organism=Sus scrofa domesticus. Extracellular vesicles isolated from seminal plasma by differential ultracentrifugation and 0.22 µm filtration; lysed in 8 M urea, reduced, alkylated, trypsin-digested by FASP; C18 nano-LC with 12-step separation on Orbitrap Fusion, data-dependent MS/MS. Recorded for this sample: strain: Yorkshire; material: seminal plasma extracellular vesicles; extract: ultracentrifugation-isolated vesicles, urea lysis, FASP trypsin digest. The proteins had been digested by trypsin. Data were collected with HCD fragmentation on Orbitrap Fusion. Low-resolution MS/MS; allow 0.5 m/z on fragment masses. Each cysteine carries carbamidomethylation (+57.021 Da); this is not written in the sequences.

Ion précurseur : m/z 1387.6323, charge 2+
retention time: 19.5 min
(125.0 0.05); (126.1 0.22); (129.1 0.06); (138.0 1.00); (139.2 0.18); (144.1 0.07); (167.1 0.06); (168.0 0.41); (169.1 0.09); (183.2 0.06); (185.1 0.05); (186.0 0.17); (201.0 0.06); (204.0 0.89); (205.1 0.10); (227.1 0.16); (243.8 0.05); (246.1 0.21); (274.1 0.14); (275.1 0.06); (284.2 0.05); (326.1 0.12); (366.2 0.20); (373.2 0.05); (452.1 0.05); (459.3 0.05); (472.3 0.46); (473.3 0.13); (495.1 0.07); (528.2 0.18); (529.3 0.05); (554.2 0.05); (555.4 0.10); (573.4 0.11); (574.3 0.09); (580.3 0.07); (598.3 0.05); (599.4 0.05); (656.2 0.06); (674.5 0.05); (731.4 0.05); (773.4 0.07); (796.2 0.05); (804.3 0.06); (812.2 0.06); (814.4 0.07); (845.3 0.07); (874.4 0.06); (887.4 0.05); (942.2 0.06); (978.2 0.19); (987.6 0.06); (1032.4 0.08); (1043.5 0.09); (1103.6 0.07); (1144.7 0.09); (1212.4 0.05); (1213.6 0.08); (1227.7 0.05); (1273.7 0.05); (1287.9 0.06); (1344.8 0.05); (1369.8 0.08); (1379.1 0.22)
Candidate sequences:
  AEGAGTEEEGTPKEN(+0.98)ETQAAAETPEVK - leaning
Annotation: y1-H2O at 129.1, b2-H2O at 183.2, b2 at 201.0, y2 at 246.1, a6 at 459.3, y4 at 472.3, y4 M+1 at 473.3, y5-H2O at 555.4, y5 at 573.4, b7-H2O at 598.3, y7 at 773.4, b9 at 874.4, b11 at 1032.4, y10 at 1043.5, y11 at 1144.7, y12 at 1273.7, y25(2+) at 1287.9